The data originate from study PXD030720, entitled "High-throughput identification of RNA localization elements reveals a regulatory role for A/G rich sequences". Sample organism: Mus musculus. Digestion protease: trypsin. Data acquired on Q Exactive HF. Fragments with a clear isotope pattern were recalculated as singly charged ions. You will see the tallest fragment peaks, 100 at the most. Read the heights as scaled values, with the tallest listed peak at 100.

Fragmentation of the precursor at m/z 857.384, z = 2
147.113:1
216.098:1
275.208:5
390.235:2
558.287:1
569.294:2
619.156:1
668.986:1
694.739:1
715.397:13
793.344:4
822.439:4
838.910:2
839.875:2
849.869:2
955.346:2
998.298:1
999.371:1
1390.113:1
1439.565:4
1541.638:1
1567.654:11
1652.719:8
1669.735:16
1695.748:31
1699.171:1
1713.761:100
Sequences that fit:
1. NTVTQSASGDPEVDKK + a calcium ion in place of two protons (+37.947 Da) (site open) 0.40
Neutral mass: 1712.753 Da
Explained peaks:
147.11 y1
216.10 b2
275.21 y2
390.24 y3
715.40 y6
999.37 b10
1439.57 b14
1567.65 b15
1713.76 precursor